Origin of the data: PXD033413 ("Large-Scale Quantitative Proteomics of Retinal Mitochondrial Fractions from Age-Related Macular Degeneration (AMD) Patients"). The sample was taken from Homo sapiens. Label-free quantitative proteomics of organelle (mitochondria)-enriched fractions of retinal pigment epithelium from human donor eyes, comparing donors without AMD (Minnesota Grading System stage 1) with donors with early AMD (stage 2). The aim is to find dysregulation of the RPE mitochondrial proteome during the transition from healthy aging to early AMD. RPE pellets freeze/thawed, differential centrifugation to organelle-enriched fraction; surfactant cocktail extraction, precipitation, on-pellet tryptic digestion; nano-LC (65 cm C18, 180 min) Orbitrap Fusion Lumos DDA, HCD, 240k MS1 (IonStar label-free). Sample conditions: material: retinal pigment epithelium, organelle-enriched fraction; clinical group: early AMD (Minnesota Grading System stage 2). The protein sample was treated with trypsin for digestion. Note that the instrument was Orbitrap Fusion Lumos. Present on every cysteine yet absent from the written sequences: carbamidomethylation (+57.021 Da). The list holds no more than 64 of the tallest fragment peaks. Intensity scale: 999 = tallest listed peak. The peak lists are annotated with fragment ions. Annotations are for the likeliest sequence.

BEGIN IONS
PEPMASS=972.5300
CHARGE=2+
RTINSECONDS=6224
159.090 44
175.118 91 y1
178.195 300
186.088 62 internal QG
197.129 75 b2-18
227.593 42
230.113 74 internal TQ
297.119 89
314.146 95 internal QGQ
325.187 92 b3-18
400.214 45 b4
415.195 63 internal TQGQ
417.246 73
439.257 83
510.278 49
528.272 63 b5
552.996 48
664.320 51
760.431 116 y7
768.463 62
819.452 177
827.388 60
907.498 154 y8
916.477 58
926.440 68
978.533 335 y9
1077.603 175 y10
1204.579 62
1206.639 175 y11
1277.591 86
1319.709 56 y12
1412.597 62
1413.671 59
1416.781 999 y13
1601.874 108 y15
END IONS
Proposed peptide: ITQGQPLEVAFGSQVTLR
Reliability: almost certain
Modifications: none
Chemical formula: C86H142N24O27
Error: -1.1 ppm
Explained intensity: 65%
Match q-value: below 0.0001
From protein: Protein O-mannosyl-transferase 1 (POMT1, Q9Y6A1)
Residues: 313-330
Observed mass: 1943.045 Da
Order not fixed by the main ion series: I1-Q3, G12-L17